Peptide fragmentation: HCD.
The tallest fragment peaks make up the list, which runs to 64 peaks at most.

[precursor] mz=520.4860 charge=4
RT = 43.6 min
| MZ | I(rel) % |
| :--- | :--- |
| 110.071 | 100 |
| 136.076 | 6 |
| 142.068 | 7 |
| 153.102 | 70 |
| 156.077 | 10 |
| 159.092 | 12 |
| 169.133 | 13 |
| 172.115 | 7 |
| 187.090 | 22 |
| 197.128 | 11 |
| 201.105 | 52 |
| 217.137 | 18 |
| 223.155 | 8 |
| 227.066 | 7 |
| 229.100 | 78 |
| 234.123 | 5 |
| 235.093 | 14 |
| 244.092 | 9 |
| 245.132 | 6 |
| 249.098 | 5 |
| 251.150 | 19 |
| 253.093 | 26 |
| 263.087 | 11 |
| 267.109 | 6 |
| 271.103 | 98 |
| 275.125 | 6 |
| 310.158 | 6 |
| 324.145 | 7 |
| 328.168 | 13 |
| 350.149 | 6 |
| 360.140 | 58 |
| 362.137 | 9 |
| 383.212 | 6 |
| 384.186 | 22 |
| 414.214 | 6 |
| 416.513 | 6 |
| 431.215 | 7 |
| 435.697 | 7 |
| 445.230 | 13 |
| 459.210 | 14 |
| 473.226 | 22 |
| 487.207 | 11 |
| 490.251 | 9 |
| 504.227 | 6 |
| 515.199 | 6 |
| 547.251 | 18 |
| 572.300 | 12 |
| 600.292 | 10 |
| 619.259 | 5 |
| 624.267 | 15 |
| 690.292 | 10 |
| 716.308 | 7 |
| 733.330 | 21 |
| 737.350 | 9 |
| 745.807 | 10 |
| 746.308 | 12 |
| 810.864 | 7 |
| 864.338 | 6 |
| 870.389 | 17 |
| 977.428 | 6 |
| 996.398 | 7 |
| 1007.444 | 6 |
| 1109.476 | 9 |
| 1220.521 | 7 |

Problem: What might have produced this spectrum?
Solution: VPMMLQDQEHHWYLHD [confident]

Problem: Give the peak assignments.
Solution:
- 271.10: y2
- 384.19: y3
- 547.25: y4
- 733.33: y5
- 870.39: y6
- 435.70: y6^2
- 1007.44: y7
- 504.23: y7^2
- 690.29: y10^2
- 810.86: y12^2
- 197.13: b2
- 328.17: b3
- 459.21: b4
- 253.09: y2-H2O
- 624.27: y9-NH3^2
- 745.81: y11-NH3^2
- 310.16: b3-H2O
- 169.13: a2
- 431.22: a4
- 201.11: internal PM-CO
- 217.14: internal ML-CO
- 223.16: internal LH-CO
- 229.10: internal PM
- 235.09: internal MM-CO
- 244.09: internal QD
- 245.13: internal ML
- 249.10: internal EH-H2O
- 251.15: internal LH
- 263.09: internal MM
- 267.11: internal EH
- 275.13: internal HH
- 324.15: internal HW
- 350.15: internal WY
- 360.14: internal PMM
- 414.21: internal YLH
- 473.23: internal PMML
- 487.21: internal HWY
- 600.29: internal HWYL
- 716.31: internal PMMLQD
- 110.07: immonium H
- 136.08: immonium Y
- 159.09: immonium W
- 746.31: y11-NH3^2+i

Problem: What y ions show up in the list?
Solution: y2, y3, y4, y5, y6, y7, y10 and y12.

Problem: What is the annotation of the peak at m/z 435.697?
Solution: The identity of the m/z 435.697 peak is y6^2: the last 6 residues (HWYLHD), charge 2+.

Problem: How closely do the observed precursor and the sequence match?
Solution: The computed m/z is 520.4857; the error is therefore +0.5 ppm.